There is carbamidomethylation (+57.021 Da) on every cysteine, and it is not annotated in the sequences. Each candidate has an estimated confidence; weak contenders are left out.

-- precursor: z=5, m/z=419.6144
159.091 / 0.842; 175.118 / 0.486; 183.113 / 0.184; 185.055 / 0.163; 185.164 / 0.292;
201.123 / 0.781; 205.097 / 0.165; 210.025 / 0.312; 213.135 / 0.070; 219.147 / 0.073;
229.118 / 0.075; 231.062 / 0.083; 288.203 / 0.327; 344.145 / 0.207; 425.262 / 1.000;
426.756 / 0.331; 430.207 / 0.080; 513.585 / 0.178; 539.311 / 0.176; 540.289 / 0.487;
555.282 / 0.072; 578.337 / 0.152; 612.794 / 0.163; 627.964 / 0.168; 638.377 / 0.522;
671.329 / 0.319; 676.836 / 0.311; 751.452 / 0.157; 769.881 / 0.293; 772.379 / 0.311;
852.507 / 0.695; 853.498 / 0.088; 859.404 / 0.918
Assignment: VLDDLWKDHLSTMDHLR
ID confidence: low
Alternative assignments: VIDDLWKDHLSTMDHLR, low
Precursor neutral mass: 2093.036 Da
Assignments for the leading candidate:
175.118  y1
288.203  y2
425.262  y3
213.135  y3^2
540.289  y4
671.329  y5
772.379  y6
859.404  y7
430.207  y7^2
555.282  y9^2
612.794  y10^2
676.836  y11^2
769.881  y12^2
513.585  y12^3
627.964  y15^3
185.164  a2
183.113  int LS-18
201.123  int LS
229.118  int LD
231.062  int DD
344.145  int LDD
159.091  imm W

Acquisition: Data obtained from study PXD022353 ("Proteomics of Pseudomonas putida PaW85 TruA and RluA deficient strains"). Species sampled: Pseudomonas putida KT2440. Recorded for this sample: strain: PaW85 (KT2440 isogenic); material: whole cells; genotype: wild type; medium: M9 glucose + casamino acids; time: mid-log phase. The proteins had been digested by trypsin. These spectra were measured on LTQ Orbitrap XL.